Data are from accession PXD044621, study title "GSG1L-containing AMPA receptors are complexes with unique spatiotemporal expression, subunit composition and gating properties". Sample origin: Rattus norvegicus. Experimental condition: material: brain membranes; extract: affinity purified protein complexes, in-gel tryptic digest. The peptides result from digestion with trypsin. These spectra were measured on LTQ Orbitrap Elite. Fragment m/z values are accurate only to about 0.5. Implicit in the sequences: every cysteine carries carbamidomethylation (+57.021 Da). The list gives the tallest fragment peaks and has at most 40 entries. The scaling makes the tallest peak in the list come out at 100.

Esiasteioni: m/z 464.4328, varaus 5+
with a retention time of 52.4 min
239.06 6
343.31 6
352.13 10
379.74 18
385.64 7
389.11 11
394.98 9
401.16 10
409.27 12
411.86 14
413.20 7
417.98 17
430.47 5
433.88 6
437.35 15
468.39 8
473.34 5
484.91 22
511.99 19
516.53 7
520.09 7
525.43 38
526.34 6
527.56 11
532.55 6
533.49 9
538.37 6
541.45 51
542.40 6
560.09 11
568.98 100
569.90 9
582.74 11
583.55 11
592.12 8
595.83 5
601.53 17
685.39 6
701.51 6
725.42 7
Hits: {"THMQNIKDITSNIHFEAYR": "99%"}
Modifications: none | Chemical formula: C101H156N30O31S | Calculated monoisotopic mass: 2317.1273 Da | Cleavages seen: 11 of 18 | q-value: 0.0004
Peak assignments:
b2 239.06
y5(2+) 343.31
b3-H2O 352.13
y9(3+) 379.74
b10(3+) 394.98
y3 409.27
y6(2+) 411.86
y7(2+) 468.39
b8(2+) 484.91
y8(2+) 525.43
y4 538.37
b9(2+) 541.45
y9(2+) 568.98
b10(2+) 592.12
y5 685.39
b6 725.42